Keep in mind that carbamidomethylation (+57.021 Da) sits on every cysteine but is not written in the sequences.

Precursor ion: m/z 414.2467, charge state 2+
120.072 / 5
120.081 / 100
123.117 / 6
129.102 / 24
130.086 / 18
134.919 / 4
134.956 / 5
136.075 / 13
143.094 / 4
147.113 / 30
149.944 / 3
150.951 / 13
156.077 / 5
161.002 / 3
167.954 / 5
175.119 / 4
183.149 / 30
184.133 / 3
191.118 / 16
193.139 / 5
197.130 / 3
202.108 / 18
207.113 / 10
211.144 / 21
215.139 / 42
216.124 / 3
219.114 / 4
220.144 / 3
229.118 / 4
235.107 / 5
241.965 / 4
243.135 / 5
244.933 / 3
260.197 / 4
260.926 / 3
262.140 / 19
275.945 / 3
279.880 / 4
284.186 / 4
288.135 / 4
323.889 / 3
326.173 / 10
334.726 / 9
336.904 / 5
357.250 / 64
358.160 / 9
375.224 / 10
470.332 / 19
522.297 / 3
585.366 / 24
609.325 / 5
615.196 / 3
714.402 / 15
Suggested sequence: LEDLPIK (confidence 0.98)
PTMs: none
Chemical formula: C38H66N8O12
Monoisotopic mass: 826.4800 Da
Share of listed intensity explained: 41%
Backbone bonds with an ion: 6 of 6
Stretches of unproven order: none
Ion assignments: 147.113 y_1, 260.197 y_2, 357.250 y_3, 470.332 y_4, 585.366 y_5, 714.402 y_6, 243.135 b_2, 358.160 b_3, 129.102 y_1-H2O, 130.086 y_1-NH3, 215.139 a_2, 326.173 int DLP

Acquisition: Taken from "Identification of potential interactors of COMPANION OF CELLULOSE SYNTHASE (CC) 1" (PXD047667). Species sampled: Arabidopsis thaliana. Proteins were subjected to digestion with trypsin. Precursors were fragmented using HCD; instrument: Q Exactive HF.